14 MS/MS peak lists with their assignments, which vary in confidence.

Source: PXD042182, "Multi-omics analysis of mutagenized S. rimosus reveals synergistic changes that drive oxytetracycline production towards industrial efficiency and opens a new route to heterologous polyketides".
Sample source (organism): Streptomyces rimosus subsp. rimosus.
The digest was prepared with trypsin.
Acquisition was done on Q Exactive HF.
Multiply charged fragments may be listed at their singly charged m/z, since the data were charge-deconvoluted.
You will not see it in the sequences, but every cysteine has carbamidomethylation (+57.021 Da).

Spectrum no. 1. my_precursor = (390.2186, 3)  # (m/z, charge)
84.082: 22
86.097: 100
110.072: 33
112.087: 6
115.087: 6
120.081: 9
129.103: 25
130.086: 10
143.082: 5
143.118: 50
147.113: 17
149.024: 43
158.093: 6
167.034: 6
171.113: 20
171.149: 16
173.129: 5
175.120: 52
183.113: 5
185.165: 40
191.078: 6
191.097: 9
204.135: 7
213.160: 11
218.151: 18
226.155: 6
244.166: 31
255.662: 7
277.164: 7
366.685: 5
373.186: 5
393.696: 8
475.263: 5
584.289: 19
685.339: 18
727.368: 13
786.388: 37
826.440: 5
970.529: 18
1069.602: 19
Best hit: AVIVTTGSQHR
ID confidence: almost certain, 99%
Molecular formula: C49H85N17O16
Error: -1.8 ppm
Bonds covered: 5 of 10
Protein match: Thioredoxin reductase (trxB1, A0ABY3Z495)
Peak assignments: y1 175.120 | y5 584.289 | y6 685.339 | y7 786.388 | y7^2+ 393.696 | b2 171.113 | y1-NH3 158.093 | a2 143.118 | int VI-CO 185.165 | int VI 213.160 | immonium L/I 86.097 | immonium H 110.072 | immonium R-NH3 112.087

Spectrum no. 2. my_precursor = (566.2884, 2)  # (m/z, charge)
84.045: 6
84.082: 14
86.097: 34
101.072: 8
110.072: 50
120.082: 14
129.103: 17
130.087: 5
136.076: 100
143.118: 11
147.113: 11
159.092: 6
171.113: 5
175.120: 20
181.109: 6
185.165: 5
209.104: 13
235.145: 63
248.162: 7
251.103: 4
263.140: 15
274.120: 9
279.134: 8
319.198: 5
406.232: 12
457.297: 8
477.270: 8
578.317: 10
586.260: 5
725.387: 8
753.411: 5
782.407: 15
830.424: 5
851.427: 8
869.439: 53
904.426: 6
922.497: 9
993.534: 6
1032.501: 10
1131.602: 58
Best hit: VYSGFTASATK
ID confidence: almost certain, 99%
Molecular formula: C51H78N12O17
Error: +1.3 ppm
Bonds covered: 10 of 10
Protein match: NAD(P)H dehydrogenase (Quinone) (SRIMR7_17385, A0ABY3Z0U8)
Peak assignments: y1 147.113 | y2 248.162 | y3 319.198 | y4 406.232 | y5 477.270 | y6 578.317 | y7 725.387 | y8 782.407 | y9 869.439 | y10 1032.501 | b2 263.140 | y1-H2O 129.103 | y1-NH3 130.087 | y9-H2O 851.427 | a2 235.145 | int YS 251.103 | immonium K-NH3 84.082 | immonium F 120.082 | immonium Y 136.076

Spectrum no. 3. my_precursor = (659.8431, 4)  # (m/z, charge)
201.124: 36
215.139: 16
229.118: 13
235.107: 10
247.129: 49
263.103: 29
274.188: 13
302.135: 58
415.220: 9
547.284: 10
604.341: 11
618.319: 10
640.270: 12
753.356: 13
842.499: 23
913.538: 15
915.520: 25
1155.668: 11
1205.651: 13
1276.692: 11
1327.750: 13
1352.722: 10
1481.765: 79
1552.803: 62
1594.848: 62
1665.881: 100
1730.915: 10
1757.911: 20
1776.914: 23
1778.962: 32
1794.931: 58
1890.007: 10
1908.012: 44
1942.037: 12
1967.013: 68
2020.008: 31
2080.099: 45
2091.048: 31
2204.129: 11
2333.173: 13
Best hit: TAEIAPIQLRPHPHEFELYFDI
ID confidence: highly likely, 90%
Molecular formula: C124H182N30O34
Error: -0.1 ppm
Bonds covered: 6 of 21
Protein match: Glutamine synthetase (glnA3, A0ABY3Z7X3)
Peak assignments: y2 247.129 | b3 302.135 | b4 415.220 | b12 1327.750 | b17 1967.013 | b18 2080.099 | y2-H2O 229.118 | y18-H2O 2204.129 | int PHEFE 640.270 | int PHEFEL 753.356

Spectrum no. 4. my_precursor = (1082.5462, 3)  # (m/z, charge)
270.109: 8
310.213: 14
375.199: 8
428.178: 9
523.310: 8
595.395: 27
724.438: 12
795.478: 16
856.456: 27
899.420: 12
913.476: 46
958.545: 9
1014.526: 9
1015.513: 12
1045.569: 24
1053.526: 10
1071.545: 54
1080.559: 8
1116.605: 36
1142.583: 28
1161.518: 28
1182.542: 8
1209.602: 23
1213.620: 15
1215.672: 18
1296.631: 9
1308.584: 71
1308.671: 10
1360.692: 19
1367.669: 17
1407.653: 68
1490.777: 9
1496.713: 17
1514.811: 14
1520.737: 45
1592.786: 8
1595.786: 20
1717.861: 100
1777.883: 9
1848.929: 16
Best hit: AMAEELLDTMVAGADGGVADLVASYAEPLPLR
ID confidence: highly likely, 90%
Molecular formula: C141H229N35O48S2
Error: +5.3 ppm
Bonds covered: 8 of 31
Protein match: Cholestanetriol 26-monooxygenase (vdh2, A0ABY3YRV0)
Peak assignments: y5 595.395 | y6 724.438 | y7 795.478 | y8 958.545 | y9 1045.569 | y10 1116.605 | y11 1215.672 | y14 1514.811 | y18-NH3^2+ 913.476

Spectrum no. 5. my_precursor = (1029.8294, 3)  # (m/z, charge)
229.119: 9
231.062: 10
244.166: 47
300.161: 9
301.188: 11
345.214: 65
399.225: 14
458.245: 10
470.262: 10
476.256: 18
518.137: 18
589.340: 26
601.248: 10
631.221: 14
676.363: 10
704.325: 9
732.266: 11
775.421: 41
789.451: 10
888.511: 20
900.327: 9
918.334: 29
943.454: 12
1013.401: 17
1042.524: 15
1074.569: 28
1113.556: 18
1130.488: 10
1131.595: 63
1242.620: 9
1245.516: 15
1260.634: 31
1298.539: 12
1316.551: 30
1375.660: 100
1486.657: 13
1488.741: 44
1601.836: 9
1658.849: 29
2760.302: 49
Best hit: DDDGDLTDALVDAIGLIDEGGEIWLMTPK
ID confidence: almost certain, 99%
Molecular formula: C134H211N31O50S
Error: +0.7 ppm
Bonds covered: 21 of 28
Protein match: DUF3052 domain-containing protein (SRIMR7_28270, A0ABY3Z6W5)
Peak assignments: y2 244.166 | y3 345.214 | y4 476.256 | y5 589.340 | y6 775.421 | y7 888.511 | y9 1074.569 | y10 1131.595 | y11 1260.634 | y12 1375.660 | y13 1488.741 | y14 1601.836 | y15 1658.849 | b2 231.062 | b5 518.137 | b6 631.221 | b7 732.266 | b9 918.334 | b11 1130.488 | b12 1245.516 | b13 1316.551 | b15 1486.657 | y4-H2O 458.245 | y11-H2O 1242.620 | b9-H2O 900.327 | b10-H2O 1013.401 | b13-H2O 1298.539 | int DL 229.119 | int DALV 399.225

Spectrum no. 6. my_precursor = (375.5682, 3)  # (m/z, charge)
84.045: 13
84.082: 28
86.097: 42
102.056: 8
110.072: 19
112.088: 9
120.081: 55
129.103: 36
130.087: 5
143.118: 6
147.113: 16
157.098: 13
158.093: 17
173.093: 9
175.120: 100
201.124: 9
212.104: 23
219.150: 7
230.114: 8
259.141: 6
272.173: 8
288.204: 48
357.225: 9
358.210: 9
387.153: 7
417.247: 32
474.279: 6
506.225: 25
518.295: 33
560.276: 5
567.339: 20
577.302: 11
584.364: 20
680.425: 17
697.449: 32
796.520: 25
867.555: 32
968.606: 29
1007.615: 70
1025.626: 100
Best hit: VGTAVLGVRPR
ID confidence: almost certain, 99%
Molecular formula: C49H89N17O13
Error: +0.2 ppm
Bonds covered: 8 of 10
Protein match: Pyridoxal phosphate homeostasis protein (SRIMR7_30645, A0ABY3ZDK8)
Peak assignments: y1 175.120 | y2 272.173 | y5 584.364 | y6 697.449 | y7 796.520 | y8 867.555 | y9 968.606 | y10 1025.626 | b2 157.098 | y1-NH3 158.093 | y5-NH3 567.339 | y6-NH3 680.425 | y10-H2O 1007.615 | a2 129.103 | int TA 173.093 | int GTA-H2O 212.104 | int GTA 230.114 | immonium L/I 86.097 | immonium R-NH3 112.088

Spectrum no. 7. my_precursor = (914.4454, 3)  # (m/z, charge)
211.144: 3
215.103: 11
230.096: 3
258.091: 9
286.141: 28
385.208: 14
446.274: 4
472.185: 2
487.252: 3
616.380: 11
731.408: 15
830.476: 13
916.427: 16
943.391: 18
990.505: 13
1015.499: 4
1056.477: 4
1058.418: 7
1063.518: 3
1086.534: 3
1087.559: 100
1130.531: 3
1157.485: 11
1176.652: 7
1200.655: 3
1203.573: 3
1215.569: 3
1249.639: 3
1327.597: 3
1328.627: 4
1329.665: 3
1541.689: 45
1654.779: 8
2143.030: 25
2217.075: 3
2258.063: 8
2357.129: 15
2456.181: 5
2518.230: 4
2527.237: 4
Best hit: DVAVVDGPWRDDTDIPCVDAVVTAR
ID confidence: almost certain, 99%
Molecular formula: C117H185N33O41S
Error: +0.6 ppm
Bonds covered: 12 of 24
Protein match: Purine nucleoside phosphorylase (yfiH, A0ABY3Z9S5)
Peak assignments: y4 446.274 | y6 616.380 | y7 731.408 | y8 830.476 | y9 990.505 | y10 1087.559 | y11 1200.655 | y19 2143.030 | y20 2258.063 | y21 2357.129 | y22 2456.181 | y23 2527.237 | b2 215.103 | b3 286.141 | b4 385.208 | b14 1541.689 | b15 1654.779 | int IP 211.144 | int PC-CO 230.096 | int PC 258.091 | int PCVD 472.185

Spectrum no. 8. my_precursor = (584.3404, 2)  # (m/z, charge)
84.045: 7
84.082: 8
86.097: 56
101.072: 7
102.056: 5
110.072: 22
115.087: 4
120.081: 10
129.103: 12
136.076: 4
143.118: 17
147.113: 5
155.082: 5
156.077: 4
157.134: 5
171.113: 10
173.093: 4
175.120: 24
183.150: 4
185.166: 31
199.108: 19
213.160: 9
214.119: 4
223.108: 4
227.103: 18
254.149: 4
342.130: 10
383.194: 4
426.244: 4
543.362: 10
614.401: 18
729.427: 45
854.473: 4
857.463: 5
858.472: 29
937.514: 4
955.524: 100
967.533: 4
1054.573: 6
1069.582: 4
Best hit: IVPEDAGVIVR
ID confidence: almost certain, 99%
Molecular formula: C52H90N14O16
Error: +0.3 ppm
Bonds covered: 6 of 10
Protein match: Ribonuclease E (rne, A0ABY3Z6B9)
Peak assignments: y1 175.120 | y5 543.362 | y6 614.401 | y7 729.427 | y8 858.472 | y9 955.524 | b2 213.160 | y9-H2O 937.514 | a2 185.166 | int PE-CO 199.108 | int PE 227.103 | int PED 342.130 | immonium E-H2O 84.045 | immonium L/I 86.097 | immonium E 102.056

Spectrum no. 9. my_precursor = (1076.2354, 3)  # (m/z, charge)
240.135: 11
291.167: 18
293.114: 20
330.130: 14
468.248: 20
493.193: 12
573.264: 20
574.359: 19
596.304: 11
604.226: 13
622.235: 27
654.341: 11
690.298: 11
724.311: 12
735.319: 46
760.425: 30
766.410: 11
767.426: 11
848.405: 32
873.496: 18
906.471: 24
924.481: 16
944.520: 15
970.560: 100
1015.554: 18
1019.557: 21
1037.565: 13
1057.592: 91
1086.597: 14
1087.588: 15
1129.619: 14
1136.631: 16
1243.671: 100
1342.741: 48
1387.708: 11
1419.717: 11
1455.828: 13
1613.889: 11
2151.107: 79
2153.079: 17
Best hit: EAEYEILPAALDQGLGTLVWSPLGEGLLSGK
ID confidence: almost certain, 99%
Molecular formula: C147H232N34O47
Error: +1.1 ppm
Bonds covered: 15 of 30
Protein match: General stress protein 69 (yhdN4, A0ABY3YYI5)
Peak assignments: y3 291.167 | y6 574.359 | y8 760.425 | y9 873.496 | y10 970.560 | y11 1057.592 | y12 1243.671 | y13 1342.741 | y14 1455.828 | y16 1613.889 | b3 330.130 | b4 493.193 | b5 622.235 | b6 735.319 | b7 848.405 | b5-H2O 604.226 | b20-NH3 2153.079 | int PAA 240.135 | int EY 293.114 | int PAALD 468.248 | int PAALDQ 596.304

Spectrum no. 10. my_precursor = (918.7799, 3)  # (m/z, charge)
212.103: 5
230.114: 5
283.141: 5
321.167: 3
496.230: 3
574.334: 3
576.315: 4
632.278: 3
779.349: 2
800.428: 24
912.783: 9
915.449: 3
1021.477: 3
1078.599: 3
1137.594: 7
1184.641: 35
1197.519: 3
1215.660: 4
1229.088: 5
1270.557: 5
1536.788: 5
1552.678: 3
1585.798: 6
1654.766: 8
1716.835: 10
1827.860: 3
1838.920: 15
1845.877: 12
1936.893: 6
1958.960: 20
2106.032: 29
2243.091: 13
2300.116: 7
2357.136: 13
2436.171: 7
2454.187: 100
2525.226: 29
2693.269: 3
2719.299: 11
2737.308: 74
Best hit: QTAPGGHFLEMGQTDLRDPETAAGVR
ID confidence: almost certain, 99%
Molecular formula: C116H184N36O40S
Error: -0.5 ppm
Bonds covered: 14 of 25
Protein match: Phenolphthiocerol synthesis polyketide synthase type I Pks15/1 (SRIMR7_01755, A0ABY3YSW9)
Peak assignments: y6 574.334 | y8 800.428 | y9 915.449 | y11 1184.641 | y15 1585.798 | y16 1716.835 | y17 1845.877 | y18 1958.960 | y19 2106.032 | y20 2243.091 | y21 2300.116 | y22 2357.136 | y23 2454.187 | y24 2525.226 | b2 230.114 | y17-H2O 1827.860 | y23-H2O 2436.171 | b2-H2O 212.103 | b3-H2O 283.141 | b7-NH3 632.278 | b8-NH3 779.349 | b10-NH3 1021.477 | b15-H2O 1552.678 | b18-H2O 1936.893 | precursor-H2O^3+ 912.783 | int PGGHF 496.230

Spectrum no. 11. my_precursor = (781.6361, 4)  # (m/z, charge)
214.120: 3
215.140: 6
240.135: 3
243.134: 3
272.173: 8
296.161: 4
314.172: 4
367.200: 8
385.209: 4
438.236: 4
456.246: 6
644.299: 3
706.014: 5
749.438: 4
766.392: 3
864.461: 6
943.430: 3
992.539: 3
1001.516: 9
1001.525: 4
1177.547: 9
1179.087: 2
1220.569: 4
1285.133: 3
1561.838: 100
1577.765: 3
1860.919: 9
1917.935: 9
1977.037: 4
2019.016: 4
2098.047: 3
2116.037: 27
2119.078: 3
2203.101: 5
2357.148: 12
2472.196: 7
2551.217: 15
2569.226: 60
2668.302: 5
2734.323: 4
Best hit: ELAAAVPDGPSPTGPVSHSSQHHDLSVFAGR
ID confidence: almost certain, 99%
Molecular formula: C135H207N41O45
Error: -0.5 ppm
Bonds covered: 16 of 30
Protein match: Ferredoxin--NADP reductase (SRIMR7_22015, A0ABY3Z3J4)
Peak assignments: y7 749.438 | y8 864.461 | y9 1001.516 | y14 1577.765 | y17 1860.919 | y18 1917.935 | y19 2019.016 | y20 2116.037 | y20^3+ 706.014 | y21 2203.101 | y23 2357.148 | y23^2+ 1179.087 | y24 2472.196 | y25 2569.226 | y25^2+ 1285.133 | y26 2668.302 | b2 243.134 | b3 314.172 | b4 385.209 | b5 456.246 | y20-H2O 2098.047 | y25-H2O 2551.217 | b3-H2O 296.161 | b4-H2O 367.200 | b5-H2O 438.236 | a2 215.140 | int AAA 214.120

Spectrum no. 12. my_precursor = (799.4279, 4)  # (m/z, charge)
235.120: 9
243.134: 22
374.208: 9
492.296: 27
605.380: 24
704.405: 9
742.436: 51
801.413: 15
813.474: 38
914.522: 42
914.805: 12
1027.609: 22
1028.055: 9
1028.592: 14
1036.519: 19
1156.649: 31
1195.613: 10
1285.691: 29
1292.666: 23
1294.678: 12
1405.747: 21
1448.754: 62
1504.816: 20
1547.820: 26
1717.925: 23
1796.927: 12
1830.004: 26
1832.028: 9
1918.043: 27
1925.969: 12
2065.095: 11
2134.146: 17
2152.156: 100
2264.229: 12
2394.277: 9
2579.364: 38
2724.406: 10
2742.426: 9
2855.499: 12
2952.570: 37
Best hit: LEPLYGQELPHSLGLVYEELTAHLGFLR
ID confidence: almost certain, 99%
Molecular formula: C149H228N36O42
Error: +0.4 ppm
Bonds covered: 19 of 27
Protein match: Decarbamoylnovobiocin carbamoyltransferase (novN, A0ABY3YVV6)
Peak assignments: y4 492.296 | y5 605.380 | y6 742.436 | y7 813.474 | y8 914.522 | y9 1027.609 | y10 1156.649 | y11 1285.691 | y12 1448.754 | y13 1547.820 | y15 1717.925 | y17 1918.043 | y18^2+ 1028.055 | y19 2152.156 | y21 2394.277 | y23 2579.364 | y24 2742.426 | y24^3+ 914.805 | y25 2855.499 | y26 2952.570 | b2 243.134 | b7 801.413 | y19-H2O 2134.146 | y24-H2O 2724.406 | int PH 235.120 | int PLY 374.208

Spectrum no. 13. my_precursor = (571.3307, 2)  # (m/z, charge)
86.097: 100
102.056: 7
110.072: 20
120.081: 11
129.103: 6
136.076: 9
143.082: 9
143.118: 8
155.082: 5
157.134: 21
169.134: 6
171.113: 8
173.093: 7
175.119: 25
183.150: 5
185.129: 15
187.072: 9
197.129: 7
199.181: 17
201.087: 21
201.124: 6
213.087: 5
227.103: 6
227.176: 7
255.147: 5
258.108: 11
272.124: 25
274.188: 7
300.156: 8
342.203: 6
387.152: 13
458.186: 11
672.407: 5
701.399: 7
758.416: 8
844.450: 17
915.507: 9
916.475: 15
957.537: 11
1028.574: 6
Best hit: AILGDDVLIGR
ID confidence: highly likely, 90%
Molecular formula: C50H88N14O16
Error: -3.0 ppm
Bonds covered: 4 of 10
Protein match: Thiamine-phosphate synthase (thiE, A0ABY3Z992)
Peak assignments: y1 175.119 | y6 672.407 | y8 844.450 | y9 957.537 | b2 185.129 | a2 157.134 | int GDDV 387.152 | immonium L/I 86.097

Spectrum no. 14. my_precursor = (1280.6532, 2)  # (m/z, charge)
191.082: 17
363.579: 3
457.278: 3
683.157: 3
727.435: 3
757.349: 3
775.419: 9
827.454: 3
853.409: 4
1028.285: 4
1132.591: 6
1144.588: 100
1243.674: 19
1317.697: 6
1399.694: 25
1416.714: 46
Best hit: NTAGPALLFTSAAWTSFVGGLADHR
ID confidence: about even, 60%
Competing matches: anything else (about even, 40%)
Peak assignments: y13 1416.714 | b12 1144.588 | y13-NH3 1399.694